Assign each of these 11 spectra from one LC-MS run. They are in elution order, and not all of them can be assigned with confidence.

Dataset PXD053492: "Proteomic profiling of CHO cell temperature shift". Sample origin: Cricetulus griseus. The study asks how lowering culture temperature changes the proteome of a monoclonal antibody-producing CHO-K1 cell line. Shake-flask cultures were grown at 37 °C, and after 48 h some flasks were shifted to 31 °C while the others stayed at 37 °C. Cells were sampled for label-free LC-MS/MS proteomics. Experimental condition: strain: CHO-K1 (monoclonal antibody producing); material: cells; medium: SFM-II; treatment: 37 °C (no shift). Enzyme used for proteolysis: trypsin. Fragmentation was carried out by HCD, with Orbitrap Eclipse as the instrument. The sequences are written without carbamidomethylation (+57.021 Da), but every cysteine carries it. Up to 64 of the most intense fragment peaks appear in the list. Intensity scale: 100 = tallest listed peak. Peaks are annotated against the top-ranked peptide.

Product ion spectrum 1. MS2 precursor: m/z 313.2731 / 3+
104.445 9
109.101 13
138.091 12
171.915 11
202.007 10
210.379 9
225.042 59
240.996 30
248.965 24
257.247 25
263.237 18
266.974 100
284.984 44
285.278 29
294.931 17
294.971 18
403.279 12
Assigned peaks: none
Best hit: unassigned

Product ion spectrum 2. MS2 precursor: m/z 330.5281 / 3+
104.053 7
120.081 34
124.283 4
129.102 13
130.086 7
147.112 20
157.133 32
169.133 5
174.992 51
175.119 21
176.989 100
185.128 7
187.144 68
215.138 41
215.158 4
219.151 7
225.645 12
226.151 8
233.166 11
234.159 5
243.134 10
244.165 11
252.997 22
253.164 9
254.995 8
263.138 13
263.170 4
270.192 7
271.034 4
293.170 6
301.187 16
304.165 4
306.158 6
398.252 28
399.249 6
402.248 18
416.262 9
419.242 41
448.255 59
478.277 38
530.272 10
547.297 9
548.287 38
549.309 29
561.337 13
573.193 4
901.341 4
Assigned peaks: none
Best hit: unassigned

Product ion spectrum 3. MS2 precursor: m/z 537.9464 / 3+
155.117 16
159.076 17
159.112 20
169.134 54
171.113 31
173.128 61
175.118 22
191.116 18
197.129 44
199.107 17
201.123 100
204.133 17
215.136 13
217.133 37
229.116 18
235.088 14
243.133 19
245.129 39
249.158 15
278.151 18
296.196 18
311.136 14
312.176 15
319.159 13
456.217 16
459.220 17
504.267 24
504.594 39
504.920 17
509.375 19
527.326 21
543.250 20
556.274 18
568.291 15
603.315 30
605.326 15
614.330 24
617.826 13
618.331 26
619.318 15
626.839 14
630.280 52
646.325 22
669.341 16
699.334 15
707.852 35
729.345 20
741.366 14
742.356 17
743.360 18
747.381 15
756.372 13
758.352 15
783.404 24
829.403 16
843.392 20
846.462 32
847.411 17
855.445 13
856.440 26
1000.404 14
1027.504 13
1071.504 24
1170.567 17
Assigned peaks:
204.133 → y2
319.159 → y3
456.217 → y4
543.250 → y5
630.280 → y6
729.345 → y7
843.392 → y8
1071.504 → y10
1170.567 → y11
707.852 → y13++
756.372 → y14++
197.129 → b2
699.334 → y13-NH3++
169.134 → a2
459.220 → internal PFVD
556.274 → internal PPFVD
Best hit: VPPFVDLNVSSHDGK as its M+1 isotope, probability 90%
Formula: C72H111N19O23
Residues whose order the peaks leave open: P3-F4, D6-L7, G14-K15

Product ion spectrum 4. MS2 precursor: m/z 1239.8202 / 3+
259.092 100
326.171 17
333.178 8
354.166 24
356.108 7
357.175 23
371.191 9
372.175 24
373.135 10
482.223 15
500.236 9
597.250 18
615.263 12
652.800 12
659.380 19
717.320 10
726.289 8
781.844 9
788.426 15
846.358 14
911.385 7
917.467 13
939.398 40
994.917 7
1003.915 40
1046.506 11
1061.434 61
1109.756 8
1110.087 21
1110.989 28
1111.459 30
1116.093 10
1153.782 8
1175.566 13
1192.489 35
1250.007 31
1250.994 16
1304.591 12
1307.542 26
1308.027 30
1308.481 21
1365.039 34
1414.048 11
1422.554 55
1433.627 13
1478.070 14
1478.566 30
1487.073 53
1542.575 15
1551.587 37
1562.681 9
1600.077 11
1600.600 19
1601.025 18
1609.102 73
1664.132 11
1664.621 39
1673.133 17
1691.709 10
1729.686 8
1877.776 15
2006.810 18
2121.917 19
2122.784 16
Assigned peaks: none
Best hit: unidentified

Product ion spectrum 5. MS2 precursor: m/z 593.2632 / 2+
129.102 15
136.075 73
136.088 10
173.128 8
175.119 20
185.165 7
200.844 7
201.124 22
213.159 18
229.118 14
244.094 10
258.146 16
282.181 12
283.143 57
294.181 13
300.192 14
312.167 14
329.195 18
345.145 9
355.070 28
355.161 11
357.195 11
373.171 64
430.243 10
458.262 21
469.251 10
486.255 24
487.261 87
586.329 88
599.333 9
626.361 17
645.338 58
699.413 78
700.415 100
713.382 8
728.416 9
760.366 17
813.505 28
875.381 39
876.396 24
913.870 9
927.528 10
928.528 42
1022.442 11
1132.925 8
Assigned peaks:
175.119 → y1
645.338 → y5
760.366 → y6
875.381 → y7
1022.442 → y8
283.143 → a2
136.075 → Y immonium
Best hit: YFDDPMELR, probability 90%
Formula: C53H76N12O17S
Mass error: -4.5 ppm
Residues whose order the peaks leave open: P5-L8
Probably co-isolated: SGIDILVGTPGR, 2+, precursor 592.83. Ions: b3 258.146, y3 329.195, b4 373.171, y4 430.243, b5 486.255, y5 487.261, y6 586.329, y7 699.413, y9 927.528

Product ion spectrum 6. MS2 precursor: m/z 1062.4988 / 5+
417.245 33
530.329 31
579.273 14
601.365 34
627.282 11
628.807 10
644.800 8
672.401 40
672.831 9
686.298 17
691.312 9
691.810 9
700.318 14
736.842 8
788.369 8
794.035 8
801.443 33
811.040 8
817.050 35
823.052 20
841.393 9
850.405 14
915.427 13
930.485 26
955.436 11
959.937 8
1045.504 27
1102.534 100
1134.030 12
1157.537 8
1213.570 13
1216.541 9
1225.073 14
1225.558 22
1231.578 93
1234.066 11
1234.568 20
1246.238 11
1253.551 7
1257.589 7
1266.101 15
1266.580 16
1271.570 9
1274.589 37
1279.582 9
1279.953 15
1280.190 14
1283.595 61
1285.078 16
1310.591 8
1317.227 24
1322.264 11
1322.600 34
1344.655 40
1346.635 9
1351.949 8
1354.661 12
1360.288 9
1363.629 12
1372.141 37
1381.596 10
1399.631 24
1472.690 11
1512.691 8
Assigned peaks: none
Best hit: not identified

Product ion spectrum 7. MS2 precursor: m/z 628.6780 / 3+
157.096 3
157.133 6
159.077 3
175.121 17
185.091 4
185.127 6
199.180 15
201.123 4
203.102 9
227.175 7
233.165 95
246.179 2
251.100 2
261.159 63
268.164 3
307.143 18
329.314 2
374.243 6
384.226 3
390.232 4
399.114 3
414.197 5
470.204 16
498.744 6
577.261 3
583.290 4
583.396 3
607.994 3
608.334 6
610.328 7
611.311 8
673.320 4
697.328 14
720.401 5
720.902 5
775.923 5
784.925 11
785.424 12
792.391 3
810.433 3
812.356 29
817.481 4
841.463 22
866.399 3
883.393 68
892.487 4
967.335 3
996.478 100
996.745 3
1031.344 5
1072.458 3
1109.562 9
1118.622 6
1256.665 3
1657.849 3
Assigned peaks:
390.232 → y3
817.481 → y7
1118.622 → y10
720.401 → y13++
784.925 → y14++
841.463 → y15++
203.102 → b2
775.923 → y14-H2O++
185.091 → b2-H2O
720.902 → y13++ 13C
785.424 → y14++ 13C
Best hit: TTIEAIHGLMSQVIKDK, probability 90%
Formula: C82H142N22O26S
Mass error: -3.4 ppm
Residues whose order the peaks leave open: A5-H7, G8-M10, S11-I14, K15-K17
Probably co-isolated: FLLADNLYCK, 2+, precursor 628.82. Ions: b2 261.159, y2 307.143, b3 374.243, y3 470.204, y4 583.290, y5 697.328, y6 812.356, y7 883.393, y8 996.478, y9 1109.562

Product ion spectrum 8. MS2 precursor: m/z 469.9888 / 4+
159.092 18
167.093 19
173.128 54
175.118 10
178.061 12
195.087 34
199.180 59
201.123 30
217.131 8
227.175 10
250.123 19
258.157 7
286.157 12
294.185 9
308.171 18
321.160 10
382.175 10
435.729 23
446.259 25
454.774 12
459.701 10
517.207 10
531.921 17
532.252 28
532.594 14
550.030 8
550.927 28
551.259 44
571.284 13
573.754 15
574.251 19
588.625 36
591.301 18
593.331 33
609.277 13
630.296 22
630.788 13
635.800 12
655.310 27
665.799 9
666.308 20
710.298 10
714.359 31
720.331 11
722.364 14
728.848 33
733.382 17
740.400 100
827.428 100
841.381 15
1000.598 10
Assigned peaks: none
Best hit: no reliable match

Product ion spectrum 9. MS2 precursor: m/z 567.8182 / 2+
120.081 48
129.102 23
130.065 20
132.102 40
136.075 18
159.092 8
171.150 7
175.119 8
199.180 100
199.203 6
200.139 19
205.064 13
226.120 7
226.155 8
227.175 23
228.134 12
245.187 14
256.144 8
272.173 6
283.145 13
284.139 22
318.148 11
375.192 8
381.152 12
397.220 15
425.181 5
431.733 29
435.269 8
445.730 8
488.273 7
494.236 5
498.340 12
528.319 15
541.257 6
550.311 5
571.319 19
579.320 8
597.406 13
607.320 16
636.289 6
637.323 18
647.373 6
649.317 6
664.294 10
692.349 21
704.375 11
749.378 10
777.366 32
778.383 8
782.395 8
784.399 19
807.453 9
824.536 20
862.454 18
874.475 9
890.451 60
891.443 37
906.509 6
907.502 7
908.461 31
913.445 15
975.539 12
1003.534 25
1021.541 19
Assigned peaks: none
Best hit: none found

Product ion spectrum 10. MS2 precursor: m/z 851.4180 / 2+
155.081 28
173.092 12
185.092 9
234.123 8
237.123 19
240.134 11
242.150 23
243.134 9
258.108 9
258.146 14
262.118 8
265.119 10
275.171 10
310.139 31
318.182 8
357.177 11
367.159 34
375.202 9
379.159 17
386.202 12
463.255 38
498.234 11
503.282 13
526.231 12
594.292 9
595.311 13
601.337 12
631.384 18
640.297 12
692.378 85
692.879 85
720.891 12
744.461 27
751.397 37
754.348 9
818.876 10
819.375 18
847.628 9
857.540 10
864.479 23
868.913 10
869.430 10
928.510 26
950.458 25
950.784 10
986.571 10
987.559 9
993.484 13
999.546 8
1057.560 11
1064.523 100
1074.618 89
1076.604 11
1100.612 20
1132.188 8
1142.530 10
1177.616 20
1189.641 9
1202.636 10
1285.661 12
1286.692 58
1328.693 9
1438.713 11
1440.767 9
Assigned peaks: none
Best hit: no reliable match
Some peaks fit a peptide that may have been co-isolated: TYNFLPEFLDSTQK, 2+, precursor 851.92. Ions: b2 265.119, y2 275.171, b3 379.159, y4 463.255, b4 526.231, y9 1064.523, y10 1177.616, y12 1438.713

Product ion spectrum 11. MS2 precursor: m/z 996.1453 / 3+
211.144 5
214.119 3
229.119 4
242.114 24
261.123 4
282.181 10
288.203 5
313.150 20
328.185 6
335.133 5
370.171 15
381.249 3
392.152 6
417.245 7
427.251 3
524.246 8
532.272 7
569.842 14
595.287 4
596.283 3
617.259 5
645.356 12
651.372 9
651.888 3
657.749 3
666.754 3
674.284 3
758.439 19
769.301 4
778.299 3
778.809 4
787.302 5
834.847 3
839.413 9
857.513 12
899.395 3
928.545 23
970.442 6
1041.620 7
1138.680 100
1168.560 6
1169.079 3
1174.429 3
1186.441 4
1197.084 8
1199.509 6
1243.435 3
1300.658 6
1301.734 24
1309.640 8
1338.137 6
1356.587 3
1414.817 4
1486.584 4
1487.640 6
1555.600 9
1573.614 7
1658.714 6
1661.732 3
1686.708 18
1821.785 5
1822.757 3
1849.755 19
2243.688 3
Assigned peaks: none
Best hit: no reliable match